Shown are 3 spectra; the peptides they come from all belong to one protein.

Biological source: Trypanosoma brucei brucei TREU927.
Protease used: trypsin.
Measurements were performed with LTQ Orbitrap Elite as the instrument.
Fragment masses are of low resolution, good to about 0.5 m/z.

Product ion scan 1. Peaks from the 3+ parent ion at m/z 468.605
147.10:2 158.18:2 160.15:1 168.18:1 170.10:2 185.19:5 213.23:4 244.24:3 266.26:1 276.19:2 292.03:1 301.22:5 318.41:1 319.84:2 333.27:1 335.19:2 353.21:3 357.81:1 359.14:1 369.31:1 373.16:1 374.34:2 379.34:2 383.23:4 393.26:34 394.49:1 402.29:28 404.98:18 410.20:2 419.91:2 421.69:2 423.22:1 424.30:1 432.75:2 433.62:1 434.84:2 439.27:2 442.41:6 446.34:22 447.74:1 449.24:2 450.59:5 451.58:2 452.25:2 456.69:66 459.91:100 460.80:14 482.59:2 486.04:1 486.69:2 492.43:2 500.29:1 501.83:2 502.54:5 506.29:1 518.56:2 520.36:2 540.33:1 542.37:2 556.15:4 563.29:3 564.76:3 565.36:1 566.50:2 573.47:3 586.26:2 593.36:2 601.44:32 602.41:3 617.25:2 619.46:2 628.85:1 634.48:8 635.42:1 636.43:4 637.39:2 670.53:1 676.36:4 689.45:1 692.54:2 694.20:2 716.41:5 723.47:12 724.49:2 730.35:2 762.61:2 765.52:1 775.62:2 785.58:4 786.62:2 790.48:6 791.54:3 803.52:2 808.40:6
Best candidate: RFVVVPSTIETR, 0.99
Peaks accounted for: b7++ (393.26); y7++ (402.29); y3 (404.98); b4 (502.54); b5 (601.44); b7 (785.58); b7 13C (786.62); y7 (803.52)

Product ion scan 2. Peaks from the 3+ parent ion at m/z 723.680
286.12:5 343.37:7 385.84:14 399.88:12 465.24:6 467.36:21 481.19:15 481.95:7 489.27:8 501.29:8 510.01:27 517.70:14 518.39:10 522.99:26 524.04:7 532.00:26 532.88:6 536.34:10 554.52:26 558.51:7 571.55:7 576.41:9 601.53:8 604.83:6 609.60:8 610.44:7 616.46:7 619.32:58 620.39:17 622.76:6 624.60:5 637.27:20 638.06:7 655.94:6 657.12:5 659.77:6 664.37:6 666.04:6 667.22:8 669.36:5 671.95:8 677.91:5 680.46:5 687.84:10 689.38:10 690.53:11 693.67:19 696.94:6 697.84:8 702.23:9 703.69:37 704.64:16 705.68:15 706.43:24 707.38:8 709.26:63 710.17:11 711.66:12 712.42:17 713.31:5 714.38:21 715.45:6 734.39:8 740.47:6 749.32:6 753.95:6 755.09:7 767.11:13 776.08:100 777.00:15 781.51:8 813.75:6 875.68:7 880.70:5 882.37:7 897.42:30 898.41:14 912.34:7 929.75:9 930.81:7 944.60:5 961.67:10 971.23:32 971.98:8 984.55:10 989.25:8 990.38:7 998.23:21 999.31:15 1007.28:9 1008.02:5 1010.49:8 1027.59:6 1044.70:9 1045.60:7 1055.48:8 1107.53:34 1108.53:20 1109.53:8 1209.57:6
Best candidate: RREENLYTPIYDFC(cam)HR, 0.99
Peaks accounted for: b6++ (399.88); b7++ (481.19); b8-H2O++ (522.99); b8++ (532.00); y8++ (554.52); y9++ (604.83); y4 (619.32); y4 13C (620.39); b10++ (637.27); b11-H2O++ (709.26); b12-H2O++ (767.11); b12++ (776.08); b6-NH3 (781.51); y6 (897.42); y6 13C (898.41); b14++ (929.75); b7 (961.67); b15++ or y15-H2O++ (998.23); y15++ (1007.28); y7 (1010.49); y8 (1107.53); y8 13C (1108.53)

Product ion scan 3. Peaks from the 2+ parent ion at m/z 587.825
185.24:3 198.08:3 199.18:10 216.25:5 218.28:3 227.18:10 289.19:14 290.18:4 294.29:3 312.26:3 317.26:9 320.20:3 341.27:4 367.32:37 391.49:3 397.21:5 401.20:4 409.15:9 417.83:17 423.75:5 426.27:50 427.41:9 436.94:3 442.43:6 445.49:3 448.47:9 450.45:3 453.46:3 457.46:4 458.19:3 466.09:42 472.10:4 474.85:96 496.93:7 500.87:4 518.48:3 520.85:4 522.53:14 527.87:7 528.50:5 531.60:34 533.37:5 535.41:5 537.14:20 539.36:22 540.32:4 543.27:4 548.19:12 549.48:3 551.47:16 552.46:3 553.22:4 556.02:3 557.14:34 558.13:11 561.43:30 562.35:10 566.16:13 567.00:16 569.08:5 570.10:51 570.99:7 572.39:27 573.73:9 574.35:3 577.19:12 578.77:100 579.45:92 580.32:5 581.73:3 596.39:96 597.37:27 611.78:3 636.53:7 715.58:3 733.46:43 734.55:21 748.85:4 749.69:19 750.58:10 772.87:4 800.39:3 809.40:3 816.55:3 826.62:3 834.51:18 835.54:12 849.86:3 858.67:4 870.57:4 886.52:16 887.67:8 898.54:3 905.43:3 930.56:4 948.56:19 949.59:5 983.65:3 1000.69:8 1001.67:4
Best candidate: LLNTHGIHNR, 0.99
Peaks accounted for: a2 (199.18); b2 (227.18); y2 (289.19); b3 (341.27); y6++ (367.32); y7++ (417.83); y3 (426.27); y3 13C (427.41); b4 (442.43); y8++ (474.85); y9++ (531.60); y4 (539.36); y4 13C (540.32); b5-H2O (561.43); parent-H2O++ (578.77); y5 (596.39); y5 13C (597.37); b6 (636.53); y6 (733.46); y6 13C (734.55); y7-H2O (816.55); y7 (834.51); y7 13C (835.54); b8 (886.52); b8 13C (887.67); y8-H2O (930.56); y8 (948.56); y8 13C (949.59); b9-NH3 (983.65); b9 (1000.69); b9 13C (1001.67)

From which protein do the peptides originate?
30S ribosomal protein S8, putative (Tb10.389.0130, Q388R7).

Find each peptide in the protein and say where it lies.
RREENLYTPIYDFCHR (143-158), RFVVVPSTIETR (168-179), LLNTHGIHNR (240-249).

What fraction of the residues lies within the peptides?
38 of 282 residues, which is 13%.